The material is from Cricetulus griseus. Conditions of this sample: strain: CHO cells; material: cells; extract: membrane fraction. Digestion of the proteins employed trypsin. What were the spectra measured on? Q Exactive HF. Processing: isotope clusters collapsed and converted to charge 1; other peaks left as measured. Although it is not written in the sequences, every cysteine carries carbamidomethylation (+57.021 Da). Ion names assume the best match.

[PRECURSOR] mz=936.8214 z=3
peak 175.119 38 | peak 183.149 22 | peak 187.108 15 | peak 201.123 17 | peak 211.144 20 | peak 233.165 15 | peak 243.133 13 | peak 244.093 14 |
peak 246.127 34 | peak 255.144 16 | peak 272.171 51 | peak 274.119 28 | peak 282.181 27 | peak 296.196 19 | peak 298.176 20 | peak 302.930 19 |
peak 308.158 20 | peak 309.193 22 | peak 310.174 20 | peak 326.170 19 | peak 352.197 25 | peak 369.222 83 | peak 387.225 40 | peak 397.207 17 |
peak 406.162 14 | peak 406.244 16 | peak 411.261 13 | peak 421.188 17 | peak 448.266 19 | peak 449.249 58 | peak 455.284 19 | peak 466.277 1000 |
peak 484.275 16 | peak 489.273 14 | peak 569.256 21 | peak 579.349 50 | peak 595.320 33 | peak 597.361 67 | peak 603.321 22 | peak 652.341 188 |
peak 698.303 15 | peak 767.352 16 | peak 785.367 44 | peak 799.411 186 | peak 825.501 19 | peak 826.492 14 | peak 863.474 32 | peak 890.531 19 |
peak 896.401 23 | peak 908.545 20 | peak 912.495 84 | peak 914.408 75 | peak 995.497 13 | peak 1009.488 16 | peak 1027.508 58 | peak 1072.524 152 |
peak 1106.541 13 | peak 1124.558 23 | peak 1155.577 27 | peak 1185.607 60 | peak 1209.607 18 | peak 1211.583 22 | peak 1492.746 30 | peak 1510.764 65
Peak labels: 175.119 is y1 +R; 272.171 is y2 +P; 369.222 is y3 +P; 466.277 is y4 +P; 595.320 is y5 +E; 652.341 is y6 +G; 799.411 is y7 +F; 912.495 is y8 +L; 1072.524 is y9 +C; 1185.607 is y10 +L; 1106.541 is y19++; 201.123 is b2 +LS; 387.225 is b4 +VS; 484.275 is b5 +P; 597.361 is b6 +L; 908.545 is b9 +PTL; 1510.764 is b14; 255.144 is y2-NH3; 352.197 is y3-NH3; 448.266 is y4-H2O; 449.249 is y4-NH3; 282.181 is b3-H2O; 579.349 is b6-H2O; 890.531 is b9-H2O; 1492.746 is b14-H2O; 183.149 is internal-PL-CO; 187.108 is internal-SV; 211.144 is internal-PL; 243.133 is internal-EL; 246.127 is internal-LC-CO; 274.119 is internal-LC; 298.176 is internal-SPL; 421.188 is internal-CLF
Putative peptide: LSVSPLPTLTQEDELLCLFGEPPPR [high, 99%]
Modified residues: only the fixed ones | Molecular formula: C126H202N30O40S | Monoisotopic mass: 2807.4415 Da | Mass error: +0.3 ppm | Share of listed intensity explained: 78% | Cleavages seen: 16 of 24 | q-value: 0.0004 | Measured neutral mass: 2807.442 Da | Order not fixed by the main ion series: L1-S2, V3-S4, P7-L9, T10-E14